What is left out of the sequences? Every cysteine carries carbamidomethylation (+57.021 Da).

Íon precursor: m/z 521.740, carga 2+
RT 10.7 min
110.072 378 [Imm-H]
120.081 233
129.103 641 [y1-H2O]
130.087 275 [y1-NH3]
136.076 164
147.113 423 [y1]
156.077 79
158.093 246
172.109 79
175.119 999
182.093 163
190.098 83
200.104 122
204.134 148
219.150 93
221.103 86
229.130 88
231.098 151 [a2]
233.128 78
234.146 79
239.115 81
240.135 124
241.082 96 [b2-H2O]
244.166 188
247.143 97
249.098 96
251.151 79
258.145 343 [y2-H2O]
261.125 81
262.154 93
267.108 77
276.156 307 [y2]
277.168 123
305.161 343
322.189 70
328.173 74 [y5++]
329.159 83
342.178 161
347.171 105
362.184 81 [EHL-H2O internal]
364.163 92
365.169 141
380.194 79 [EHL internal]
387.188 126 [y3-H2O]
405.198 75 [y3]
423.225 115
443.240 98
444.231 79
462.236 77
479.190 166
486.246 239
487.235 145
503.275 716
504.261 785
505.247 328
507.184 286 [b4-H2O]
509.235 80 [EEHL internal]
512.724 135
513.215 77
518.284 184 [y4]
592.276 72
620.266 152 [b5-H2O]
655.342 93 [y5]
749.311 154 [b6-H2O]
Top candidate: EEEHLEEK (99%)
Chemical formula: C43H67N11O19; Bonds covered: 5 of 7; Precursor neutral mass: 1041.465 Da; Residues the ladder does not order: none

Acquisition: The sample material stems from Moorella thermoacetica ATCC 39073. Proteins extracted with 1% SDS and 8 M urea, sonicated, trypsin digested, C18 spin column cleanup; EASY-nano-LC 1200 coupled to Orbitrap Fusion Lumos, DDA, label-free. Sample conditions: strain: ATCC 39073. The enzyme used for digestion was trypsin. Instrument = Orbitrap Fusion Lumos; fragmentation = HCD.